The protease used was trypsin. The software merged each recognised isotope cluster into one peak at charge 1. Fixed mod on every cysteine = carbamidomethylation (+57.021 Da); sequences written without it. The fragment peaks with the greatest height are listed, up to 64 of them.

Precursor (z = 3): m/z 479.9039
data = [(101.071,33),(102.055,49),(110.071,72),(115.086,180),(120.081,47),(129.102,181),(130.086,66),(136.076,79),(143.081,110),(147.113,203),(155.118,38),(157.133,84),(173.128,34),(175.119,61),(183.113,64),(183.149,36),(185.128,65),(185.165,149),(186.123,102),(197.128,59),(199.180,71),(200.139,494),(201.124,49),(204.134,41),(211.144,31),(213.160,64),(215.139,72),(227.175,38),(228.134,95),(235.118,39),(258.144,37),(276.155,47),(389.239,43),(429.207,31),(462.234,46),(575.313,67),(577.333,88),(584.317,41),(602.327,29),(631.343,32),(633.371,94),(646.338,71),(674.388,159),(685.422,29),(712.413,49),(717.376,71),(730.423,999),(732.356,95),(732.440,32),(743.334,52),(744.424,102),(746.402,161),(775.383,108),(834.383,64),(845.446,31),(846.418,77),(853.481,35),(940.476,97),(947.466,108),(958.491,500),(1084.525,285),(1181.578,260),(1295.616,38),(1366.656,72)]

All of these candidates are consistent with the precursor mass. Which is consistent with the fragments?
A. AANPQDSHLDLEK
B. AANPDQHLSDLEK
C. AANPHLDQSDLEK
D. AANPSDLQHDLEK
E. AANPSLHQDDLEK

C

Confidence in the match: confident
Fragment annotation:
1084.525	y9
1181.578	y10
147.113	y1
129.102	y1-H2O
115.086	a2
143.081	b2
947.466	y8
110.071	imm. H
1366.656	y12
130.086	y1-NH3
834.383	y7
102.055	imm. E
276.155	y2
389.239	y3
1295.616	y11
258.144	y2-H2O
101.071	imm. Q